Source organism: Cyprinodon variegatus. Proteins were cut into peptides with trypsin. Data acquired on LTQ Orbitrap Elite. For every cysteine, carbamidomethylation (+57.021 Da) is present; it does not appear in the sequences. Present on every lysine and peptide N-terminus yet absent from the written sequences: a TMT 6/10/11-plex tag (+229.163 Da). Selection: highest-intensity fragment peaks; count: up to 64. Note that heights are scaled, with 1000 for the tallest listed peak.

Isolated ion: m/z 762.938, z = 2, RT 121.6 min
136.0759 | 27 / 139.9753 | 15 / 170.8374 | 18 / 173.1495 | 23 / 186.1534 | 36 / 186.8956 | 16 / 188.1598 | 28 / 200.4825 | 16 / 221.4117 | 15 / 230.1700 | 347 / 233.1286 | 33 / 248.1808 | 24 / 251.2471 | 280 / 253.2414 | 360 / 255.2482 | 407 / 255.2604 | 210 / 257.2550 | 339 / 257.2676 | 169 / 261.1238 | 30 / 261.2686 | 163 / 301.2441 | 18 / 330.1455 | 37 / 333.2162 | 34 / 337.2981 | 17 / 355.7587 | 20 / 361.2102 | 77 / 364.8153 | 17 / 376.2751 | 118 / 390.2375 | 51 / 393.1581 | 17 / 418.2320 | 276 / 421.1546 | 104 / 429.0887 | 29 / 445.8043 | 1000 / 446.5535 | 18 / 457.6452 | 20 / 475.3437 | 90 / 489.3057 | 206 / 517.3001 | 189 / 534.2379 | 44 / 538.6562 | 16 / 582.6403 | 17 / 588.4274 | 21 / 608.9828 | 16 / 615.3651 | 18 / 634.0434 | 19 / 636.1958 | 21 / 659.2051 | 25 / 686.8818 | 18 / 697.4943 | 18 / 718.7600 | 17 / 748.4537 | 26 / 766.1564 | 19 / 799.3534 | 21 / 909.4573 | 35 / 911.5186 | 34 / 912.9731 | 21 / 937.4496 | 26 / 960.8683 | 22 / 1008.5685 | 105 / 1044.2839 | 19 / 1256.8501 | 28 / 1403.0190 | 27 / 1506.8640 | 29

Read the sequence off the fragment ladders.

The precursor has m/z 762.938 and charge 2+, which gives a neutral mass of 1523.861 Da.

Starting from water plus a proton (19.018), the y series reads from the C-terminus:
y1 376.2751: +357.2573 = K(+229.16)
y2 475.3437: +99.0686 = V
y3 588.4274: +113.0837 = L/I
y4 748.4537: +160.0263 = C(+57.02)
y5 911.5186: +163.0649 = Y
y6 1008.5685: +97.0499 = P
Step from the final y ion to the whole peptide (MH+): 516.30 = a gap that may be M + R, or T + W, after taking off the terminal +229.16 (this step gives no order)

The b ladder begins at 1.007 (a proton) and is read from the N-terminus:
b1 361.2102: +360.2029 = M with the terminal +229.16
b2 418.2320: +57.0218 = G
b3 517.3001: +99.0681 = V
b ion 937.4496: +420.1495 = an unassigned stretch
From the end of the b ladder to the whole peptide (MH+, less water): 569.41 = an unassigned stretch

The matching peptide is MGVPYCIVK; 1523.861 Da is its calculated mass. The steps do not tell L from I, so the letters chosen there are not shown by the ladders.

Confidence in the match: very strong
Fragment annotation: 136.0759 = Imm-Y | 230.1700 = whole tag | 333.2162 = a1 | 361.2102 = b1 | 376.2751 = y1 | 390.2375 = a2 | 418.2320 = b2 | 421.1546 = internal PYC | 475.3437 = y2 | 489.3057 = a3 | 517.3001 = b3 | 534.2379 = internal PYCI | 588.4274 = y3 | 748.4537 = y4 | 909.4573 = a6 | 911.5186 = y5 | 937.4496 = b6 | 1008.5685 = y6